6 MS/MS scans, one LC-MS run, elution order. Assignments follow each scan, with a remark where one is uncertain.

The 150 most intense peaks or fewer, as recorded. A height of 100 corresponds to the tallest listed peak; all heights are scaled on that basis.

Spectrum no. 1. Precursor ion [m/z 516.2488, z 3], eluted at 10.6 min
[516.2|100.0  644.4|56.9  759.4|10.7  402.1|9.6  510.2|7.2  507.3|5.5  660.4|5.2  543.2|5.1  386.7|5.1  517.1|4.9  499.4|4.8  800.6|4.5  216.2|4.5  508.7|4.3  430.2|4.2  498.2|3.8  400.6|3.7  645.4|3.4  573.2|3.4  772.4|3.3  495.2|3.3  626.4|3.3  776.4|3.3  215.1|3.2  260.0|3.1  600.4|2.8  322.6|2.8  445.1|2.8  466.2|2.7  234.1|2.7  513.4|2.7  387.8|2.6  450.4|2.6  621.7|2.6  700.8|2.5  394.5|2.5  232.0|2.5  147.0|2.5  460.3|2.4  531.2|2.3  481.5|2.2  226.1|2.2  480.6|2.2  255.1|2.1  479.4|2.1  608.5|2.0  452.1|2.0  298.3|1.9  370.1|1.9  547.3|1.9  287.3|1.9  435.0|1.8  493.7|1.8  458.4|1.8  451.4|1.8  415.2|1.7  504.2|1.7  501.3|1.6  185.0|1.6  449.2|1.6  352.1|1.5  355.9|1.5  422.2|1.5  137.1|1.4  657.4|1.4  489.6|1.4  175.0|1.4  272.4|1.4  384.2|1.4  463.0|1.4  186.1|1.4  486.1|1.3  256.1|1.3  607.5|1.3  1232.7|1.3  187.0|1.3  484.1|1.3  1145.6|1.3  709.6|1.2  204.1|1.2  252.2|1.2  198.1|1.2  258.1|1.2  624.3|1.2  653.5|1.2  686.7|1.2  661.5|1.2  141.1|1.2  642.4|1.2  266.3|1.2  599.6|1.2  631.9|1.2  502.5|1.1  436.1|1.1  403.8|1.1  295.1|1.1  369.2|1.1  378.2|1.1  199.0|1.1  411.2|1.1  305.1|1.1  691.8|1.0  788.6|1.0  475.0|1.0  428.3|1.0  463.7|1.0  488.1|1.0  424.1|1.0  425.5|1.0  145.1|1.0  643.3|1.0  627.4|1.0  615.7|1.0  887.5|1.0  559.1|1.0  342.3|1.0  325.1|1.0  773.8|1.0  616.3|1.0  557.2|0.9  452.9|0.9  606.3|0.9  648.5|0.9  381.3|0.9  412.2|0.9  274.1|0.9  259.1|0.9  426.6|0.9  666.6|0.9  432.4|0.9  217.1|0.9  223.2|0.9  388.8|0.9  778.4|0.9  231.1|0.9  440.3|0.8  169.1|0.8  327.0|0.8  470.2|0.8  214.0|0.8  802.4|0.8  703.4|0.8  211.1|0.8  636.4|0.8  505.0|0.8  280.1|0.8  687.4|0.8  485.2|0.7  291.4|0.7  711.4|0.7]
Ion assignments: 147.0 -> y(1)+ +K, 234.1 -> y(2)+ +S, 402.1 -> y(4)+ +PA, 531.2 -> y(5)+ +E, 660.4 -> y(6)+ +E, 631.9 -> y(11)++, 543.2 -> b(4)+, 644.4 -> b(5)+ +T, 759.4 -> b(6)+ +D, 1145.6 -> b(9)+ +KEE, 513.4 -> y(5)-H2O+, 626.4 -> b(5)-H2O+, 510.2 -> prec-H2O+++, 627.4 -> b(5)-H2O+ isotope, 645.4 -> b(5)+ isotope, 661.5 -> y(6)+ isotope
Suggested sequence: [Carbamidomethyl]-AREETDKEEPASK
Confidence: 85%
Chemical formula: C62H103N19O27 | Matched intensity: 27% | Stretches of unproven order: A1-R2, P10-A11

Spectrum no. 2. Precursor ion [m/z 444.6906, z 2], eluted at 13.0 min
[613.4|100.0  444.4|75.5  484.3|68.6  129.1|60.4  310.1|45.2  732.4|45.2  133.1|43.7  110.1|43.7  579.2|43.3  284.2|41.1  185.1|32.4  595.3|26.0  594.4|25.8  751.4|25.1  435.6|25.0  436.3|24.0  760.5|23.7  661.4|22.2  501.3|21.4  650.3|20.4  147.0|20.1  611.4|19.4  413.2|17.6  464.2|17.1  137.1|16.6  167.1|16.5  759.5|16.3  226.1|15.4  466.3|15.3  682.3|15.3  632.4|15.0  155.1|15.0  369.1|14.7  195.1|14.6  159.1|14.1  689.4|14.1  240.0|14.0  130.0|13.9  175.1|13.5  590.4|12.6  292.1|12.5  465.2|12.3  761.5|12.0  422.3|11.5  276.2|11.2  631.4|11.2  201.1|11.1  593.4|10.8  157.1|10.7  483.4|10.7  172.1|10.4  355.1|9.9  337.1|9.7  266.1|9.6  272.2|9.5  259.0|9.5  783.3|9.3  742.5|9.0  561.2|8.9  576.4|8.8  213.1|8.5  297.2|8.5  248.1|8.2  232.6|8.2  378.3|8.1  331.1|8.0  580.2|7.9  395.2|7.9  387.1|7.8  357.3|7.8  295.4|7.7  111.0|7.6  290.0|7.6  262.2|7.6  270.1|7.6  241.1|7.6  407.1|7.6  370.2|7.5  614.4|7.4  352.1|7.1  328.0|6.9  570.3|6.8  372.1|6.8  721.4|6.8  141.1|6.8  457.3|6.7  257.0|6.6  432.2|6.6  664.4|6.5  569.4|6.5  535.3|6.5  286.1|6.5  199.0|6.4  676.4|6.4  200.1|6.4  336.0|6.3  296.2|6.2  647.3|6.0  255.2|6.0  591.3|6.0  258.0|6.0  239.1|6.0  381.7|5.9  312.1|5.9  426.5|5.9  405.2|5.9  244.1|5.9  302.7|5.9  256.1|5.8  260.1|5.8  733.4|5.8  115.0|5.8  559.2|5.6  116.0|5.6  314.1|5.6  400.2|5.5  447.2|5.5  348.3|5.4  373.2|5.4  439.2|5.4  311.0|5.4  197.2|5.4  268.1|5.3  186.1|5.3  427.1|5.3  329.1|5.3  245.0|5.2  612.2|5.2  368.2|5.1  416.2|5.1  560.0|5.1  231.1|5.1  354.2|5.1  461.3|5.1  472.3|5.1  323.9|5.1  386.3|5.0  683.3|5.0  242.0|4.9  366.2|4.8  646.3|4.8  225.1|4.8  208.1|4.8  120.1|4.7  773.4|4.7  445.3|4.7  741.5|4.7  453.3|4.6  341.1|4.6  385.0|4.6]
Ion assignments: 185.1 -> y(1)+ +R[Label:13C(6)15N(4)], 284.2 -> y(2)+ +V, 413.2 -> y(3)+ +E, 484.3 -> y(4)+ +A, 613.4 -> y(5)+ +E, 773.4 -> y(6)+ +C[Carbamidomethyl], 276.2 -> b(2)+ +DC[Carbamidomethyl], 405.2 -> b(3)+ +E, 167.1 -> y(1)-H2O+, 395.2 -> y(3)-H2O+, 466.3 -> y(4)-H2O+, 595.3 -> y(5)-H2O+, 387.1 -> b(3)-H2O+, 248.1 -> a(2)+, 435.6 -> prec-H2O++, 614.4 -> y(5)+ isotope
Suggested sequence: DC[Carbamidomethyl]EAEVR[Label:13C(6)15N(4)]
Confidence: 99%
Chemical formula: C27[13C]6H55N7[15N]4O15S | Matched intensity: 21% | Stretches of unproven order: none

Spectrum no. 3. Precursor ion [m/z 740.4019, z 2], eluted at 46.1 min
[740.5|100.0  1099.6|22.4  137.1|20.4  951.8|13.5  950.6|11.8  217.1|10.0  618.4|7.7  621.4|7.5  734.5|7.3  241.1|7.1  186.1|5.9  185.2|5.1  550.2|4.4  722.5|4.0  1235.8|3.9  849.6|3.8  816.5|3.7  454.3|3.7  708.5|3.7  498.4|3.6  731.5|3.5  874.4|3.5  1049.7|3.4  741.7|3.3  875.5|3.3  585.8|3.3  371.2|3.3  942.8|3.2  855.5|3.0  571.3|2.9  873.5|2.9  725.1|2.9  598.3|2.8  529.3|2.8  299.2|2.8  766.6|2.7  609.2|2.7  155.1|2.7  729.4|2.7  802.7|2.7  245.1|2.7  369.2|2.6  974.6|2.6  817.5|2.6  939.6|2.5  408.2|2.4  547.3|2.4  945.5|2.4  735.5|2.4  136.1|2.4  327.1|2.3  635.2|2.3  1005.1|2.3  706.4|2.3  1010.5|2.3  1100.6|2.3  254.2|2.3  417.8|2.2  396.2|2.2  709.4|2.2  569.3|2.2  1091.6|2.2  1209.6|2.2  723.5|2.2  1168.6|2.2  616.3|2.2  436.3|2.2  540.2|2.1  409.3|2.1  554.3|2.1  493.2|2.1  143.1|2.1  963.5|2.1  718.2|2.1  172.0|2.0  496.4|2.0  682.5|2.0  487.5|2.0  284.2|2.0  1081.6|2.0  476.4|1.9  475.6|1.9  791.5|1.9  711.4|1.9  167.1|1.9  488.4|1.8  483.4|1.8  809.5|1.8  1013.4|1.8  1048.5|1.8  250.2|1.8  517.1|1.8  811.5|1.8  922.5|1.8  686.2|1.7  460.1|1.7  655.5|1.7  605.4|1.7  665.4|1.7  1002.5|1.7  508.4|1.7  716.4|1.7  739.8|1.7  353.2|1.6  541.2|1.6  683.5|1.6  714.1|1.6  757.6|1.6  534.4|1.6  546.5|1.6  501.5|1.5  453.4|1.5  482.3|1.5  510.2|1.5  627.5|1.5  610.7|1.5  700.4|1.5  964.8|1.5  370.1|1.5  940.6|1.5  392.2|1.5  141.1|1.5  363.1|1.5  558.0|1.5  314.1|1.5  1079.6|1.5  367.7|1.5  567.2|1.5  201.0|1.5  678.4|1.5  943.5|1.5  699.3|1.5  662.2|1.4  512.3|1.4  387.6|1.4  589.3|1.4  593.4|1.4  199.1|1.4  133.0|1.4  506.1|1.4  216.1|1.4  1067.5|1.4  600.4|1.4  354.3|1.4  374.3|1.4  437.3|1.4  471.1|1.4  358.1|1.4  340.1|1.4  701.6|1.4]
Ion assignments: 155.1 -> y(1)+ +K[Label:13C(6)15N(2)], 284.2 -> y(2)+ +E, 371.2 -> y(3)+ +S, 571.3 -> y(5)+ +SL, 708.5 -> y(6)+ +H, 855.5 -> y(7)+ +F, 1002.5 -> y(8)+ +F, 1099.6 -> y(9)+ +P, 1235.8 -> y(10)+ +K[Label:13C(6)15N(2)], 618.4 -> y(10)++, 245.1 -> b(2)+ +MI, 137.1 -> y(1)-H2O+, 554.3 -> y(5)-NH3+, 1091.6 -> b(9)-H2O+, 217.1 -> a(2)+, 731.5 -> prec-H2O++, 1100.6 -> y(9)+ isotope
Suggested sequence: MIK[Label:13C(6)15N(2)]PFFHSLSEK[Label:13C(6)15N(2)]
Confidence: 99%
Chemical formula: C57[13C]12H106N12[15N]4O17S | Matched intensity: 19% | Stretches of unproven order: M1-I2, S8-L9

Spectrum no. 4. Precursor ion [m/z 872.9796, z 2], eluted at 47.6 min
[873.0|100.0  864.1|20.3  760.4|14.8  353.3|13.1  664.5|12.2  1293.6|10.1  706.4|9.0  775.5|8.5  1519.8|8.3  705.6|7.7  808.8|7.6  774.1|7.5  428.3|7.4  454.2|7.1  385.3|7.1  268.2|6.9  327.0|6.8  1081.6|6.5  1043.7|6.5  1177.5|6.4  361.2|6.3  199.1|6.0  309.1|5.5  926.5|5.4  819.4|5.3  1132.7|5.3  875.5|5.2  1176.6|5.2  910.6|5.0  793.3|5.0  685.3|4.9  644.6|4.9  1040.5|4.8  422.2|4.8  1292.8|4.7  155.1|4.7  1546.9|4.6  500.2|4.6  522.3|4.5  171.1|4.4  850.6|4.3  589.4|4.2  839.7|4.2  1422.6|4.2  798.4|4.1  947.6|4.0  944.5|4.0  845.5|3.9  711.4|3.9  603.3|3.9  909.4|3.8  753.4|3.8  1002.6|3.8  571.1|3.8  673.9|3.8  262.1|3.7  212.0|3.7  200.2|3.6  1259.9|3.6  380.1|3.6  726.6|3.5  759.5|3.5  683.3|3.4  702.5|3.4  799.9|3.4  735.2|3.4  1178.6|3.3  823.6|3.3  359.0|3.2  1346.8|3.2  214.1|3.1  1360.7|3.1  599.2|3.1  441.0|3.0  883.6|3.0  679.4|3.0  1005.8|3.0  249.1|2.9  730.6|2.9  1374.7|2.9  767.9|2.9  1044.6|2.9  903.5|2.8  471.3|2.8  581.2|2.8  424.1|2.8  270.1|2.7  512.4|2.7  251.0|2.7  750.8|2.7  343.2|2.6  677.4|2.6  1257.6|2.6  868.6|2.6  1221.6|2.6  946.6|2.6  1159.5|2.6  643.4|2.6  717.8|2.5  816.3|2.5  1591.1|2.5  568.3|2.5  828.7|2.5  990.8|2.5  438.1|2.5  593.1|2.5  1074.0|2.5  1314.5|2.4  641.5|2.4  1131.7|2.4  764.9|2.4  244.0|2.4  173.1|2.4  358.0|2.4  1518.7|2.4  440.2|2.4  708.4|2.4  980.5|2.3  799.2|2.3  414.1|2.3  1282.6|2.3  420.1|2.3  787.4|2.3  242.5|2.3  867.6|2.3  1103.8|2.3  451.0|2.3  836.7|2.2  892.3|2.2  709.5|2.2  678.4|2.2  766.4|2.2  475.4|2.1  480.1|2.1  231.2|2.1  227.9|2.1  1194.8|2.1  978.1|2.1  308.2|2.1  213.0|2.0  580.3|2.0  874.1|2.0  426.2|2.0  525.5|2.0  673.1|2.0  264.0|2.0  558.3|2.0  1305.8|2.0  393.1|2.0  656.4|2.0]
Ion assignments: 155.1 -> y(1)+ +K[Label:13C(6)15N(2)], 353.3 -> y(3)+ +PT, 664.5 -> y(6)+ +PIT, 1043.7 -> y(9)+ +HLE, 1346.8 -> y(12)+ +SSE, 673.9 -> y(12)++, 730.6 -> y(13)++ +I, 1546.9 -> y(14)+ +S, 774.1 -> y(14)++, 702.5 -> b(7)+, 1081.6 -> b(10)+ +HLE, 775.5 -> y(7)-H2O+, 268.2 -> b(3)-H2O+, 171.1 -> a(2)+, 864.1 -> prec-H2O++, 1044.6 -> y(9)+ isotope
Suggested sequence: VVSISSEHLEPITPTK[Label:13C(6)15N(2)]
Confidence: 99%
Chemical formula: C71[13C]6H129N17[15N]2O26 | Matched intensity: 16% | Stretches of unproven order: S5-E7, H8-E10, P11-T13, P14-T15

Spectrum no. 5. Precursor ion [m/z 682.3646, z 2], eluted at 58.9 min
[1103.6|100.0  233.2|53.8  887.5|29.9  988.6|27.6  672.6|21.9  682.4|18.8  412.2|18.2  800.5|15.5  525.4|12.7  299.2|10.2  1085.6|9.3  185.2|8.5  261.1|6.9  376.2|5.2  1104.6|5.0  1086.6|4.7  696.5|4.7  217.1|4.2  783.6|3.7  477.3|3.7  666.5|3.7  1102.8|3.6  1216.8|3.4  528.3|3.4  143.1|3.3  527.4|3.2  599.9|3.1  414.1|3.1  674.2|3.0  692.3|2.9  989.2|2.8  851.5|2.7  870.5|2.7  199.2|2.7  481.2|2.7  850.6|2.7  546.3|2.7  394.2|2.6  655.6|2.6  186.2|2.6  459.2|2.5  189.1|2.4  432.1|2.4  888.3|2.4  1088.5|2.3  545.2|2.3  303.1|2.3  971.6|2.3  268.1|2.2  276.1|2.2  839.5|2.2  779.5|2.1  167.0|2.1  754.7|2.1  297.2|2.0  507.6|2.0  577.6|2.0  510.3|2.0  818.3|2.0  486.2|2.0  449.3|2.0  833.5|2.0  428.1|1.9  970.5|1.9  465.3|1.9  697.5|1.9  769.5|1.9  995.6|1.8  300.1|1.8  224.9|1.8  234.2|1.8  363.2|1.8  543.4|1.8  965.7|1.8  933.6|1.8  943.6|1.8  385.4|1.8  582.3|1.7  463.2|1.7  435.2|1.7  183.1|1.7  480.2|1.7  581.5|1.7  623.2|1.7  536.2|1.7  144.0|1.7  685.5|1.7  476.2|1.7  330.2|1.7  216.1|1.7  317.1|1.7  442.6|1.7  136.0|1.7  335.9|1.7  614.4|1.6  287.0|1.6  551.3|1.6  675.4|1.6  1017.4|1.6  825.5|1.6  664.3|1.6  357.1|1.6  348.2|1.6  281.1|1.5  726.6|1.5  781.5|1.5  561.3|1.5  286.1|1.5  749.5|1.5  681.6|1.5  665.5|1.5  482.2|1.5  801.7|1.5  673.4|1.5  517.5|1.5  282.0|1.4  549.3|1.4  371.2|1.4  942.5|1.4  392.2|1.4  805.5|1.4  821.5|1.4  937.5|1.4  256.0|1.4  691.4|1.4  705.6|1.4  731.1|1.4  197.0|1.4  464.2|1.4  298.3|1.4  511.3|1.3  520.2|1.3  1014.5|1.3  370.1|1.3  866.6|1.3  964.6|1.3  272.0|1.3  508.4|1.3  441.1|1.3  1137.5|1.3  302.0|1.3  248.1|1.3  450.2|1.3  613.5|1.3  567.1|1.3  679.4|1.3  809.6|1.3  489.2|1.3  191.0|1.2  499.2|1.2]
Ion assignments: 185.2 -> y(1)+ +R[Label:13C(6)15N(4)], 299.2 -> y(2)+ +N, 412.2 -> y(3)+ +L, 525.4 -> y(4)+ +I, 672.6 -> y(5)+ +F, 800.5 -> y(6)+ +Q, 887.5 -> y(7)+ +S, 988.6 -> y(8)+ +T, 1103.6 -> y(9)+ +D, 1216.8 -> y(10)+ +I, 261.1 -> b(2)+ +FI, 376.2 -> b(3)+ +D, 477.3 -> b(4)+ +T, 692.3 -> b(6)+ +SQ, 839.5 -> b(7)+ +F, 783.6 -> y(6)-NH3+, 870.5 -> y(7)-NH3+, 971.6 -> y(8)-NH3+, 1085.6 -> y(9)-H2O+, 459.2 -> b(4)-H2O+, 546.3 -> b(5)-H2O+, 233.2 -> a(2)+, 673.4 -> y(5)+ isotope, 801.7 -> y(6)+ isotope, 1104.6 -> y(9)+ isotope
Suggested sequence: FIDTSQFILNR[Label:13C(6)15N(4)]
Confidence: 99%
Chemical formula: C56[13C]6H96N12[15N]4O18 | Matched intensity: 58% | Stretches of unproven order: none

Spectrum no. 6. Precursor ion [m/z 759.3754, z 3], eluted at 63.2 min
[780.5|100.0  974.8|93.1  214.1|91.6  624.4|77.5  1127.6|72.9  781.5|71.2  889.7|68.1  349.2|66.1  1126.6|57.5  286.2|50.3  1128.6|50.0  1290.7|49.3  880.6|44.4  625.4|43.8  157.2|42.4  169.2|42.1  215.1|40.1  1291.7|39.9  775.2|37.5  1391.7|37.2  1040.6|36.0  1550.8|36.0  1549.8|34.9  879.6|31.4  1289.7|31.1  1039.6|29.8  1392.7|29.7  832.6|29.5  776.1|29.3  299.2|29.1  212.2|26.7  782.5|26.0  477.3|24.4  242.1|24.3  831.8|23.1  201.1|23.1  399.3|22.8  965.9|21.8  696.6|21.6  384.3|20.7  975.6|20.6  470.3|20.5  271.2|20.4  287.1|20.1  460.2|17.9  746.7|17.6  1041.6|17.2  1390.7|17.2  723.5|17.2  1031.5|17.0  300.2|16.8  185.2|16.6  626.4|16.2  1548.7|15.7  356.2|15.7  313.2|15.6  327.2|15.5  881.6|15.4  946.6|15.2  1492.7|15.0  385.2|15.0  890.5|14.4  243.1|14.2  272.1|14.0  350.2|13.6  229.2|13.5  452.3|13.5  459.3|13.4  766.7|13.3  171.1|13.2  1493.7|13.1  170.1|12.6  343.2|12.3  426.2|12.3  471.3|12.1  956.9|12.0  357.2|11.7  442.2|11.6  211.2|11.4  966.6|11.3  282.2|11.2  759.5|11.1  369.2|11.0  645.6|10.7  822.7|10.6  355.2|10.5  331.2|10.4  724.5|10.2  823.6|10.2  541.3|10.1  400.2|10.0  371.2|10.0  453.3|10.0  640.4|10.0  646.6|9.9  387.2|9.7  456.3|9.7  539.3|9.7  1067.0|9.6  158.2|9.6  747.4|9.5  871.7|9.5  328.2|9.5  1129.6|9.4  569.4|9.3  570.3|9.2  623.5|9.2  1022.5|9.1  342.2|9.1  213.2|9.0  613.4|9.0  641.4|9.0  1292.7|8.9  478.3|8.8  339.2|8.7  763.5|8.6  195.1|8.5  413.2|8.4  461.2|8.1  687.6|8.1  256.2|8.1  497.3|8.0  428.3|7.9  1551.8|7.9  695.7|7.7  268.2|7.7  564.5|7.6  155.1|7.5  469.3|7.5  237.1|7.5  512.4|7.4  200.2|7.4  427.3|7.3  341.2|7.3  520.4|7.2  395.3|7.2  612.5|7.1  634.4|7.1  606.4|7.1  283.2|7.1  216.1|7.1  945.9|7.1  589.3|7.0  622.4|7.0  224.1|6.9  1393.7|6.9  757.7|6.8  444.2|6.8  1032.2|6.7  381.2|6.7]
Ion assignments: none
Suggested sequence: unassigned

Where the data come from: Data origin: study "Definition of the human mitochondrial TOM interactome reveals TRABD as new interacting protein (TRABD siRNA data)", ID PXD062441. The sample was sourced from Homo sapiens. Experimental condition: strain: HEK293 Flp-In T-REx; material: whole cell lysate; medium: SILAC DMEM high glucose with 10% dialyzed FBS; time: 72 h after siRNA transfection; silac mix: TRABD siRNA versus non-targeting siRNA. Digestion of the proteins employed trypsin. The measurements used Orbitrap Ascend as the mass spectrometer and HCD for fragmentation. MS2 resolution: low (0.5 m/z tolerance).